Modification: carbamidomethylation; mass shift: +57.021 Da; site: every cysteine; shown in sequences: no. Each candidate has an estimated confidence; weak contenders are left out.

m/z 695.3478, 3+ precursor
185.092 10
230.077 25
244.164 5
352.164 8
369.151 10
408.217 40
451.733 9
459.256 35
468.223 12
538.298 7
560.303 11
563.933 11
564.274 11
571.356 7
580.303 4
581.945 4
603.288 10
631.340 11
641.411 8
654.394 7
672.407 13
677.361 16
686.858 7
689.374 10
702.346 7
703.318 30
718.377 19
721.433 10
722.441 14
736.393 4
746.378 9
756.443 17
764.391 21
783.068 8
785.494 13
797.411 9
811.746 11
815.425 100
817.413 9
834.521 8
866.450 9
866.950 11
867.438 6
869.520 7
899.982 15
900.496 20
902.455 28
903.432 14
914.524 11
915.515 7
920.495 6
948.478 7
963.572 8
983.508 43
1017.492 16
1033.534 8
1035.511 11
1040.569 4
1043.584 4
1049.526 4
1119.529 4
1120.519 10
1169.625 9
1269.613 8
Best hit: SPHQ[+0.9840]LLSPSSFSPSATPSQK, probability 99%
Elemental formula: C91H142N24O32
Theoretical neutral mass: 2083.0222 Da
Precursor error: -0.3 ppm
Intensity explained: 46%
Protein: DNA polymerase alpha subunit B (POLA2, Q14181)
Protein positions: 141-160
Taxon: Homo sapiens
Observed mass: 2083.022 Da
Peaks accounted for: b2 = 185.092, y8(2+) = 408.217, y9(2+) = 451.733, y4 = 459.256, y5 = 560.303, b5 = 564.274, y12-H2O(2+) = 603.288, y6 = 631.340, b6 = 677.361, y7 = 718.377, a7 = 736.393, b7-H2O = 746.378, b7 = 764.391, y8-H2O = 797.411, y8 = 815.425, y9 = 902.455, b9 = 948.478, b10-H2O = 1017.492, b10 = 1035.511, y10 = 1049.526, y11-NH3 = 1119.529, b12 = 1269.613

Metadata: This sample is of Homo sapiens origin. Recorded for this sample: run type: fraction series; material: cell lysate tryptic digest; method: 2D SCX-RP UHPLC-MS/MS, long gradients; fraction: SCX 500 mM salt step. The digest was prepared with trypsin. The fragmentation method was HCD.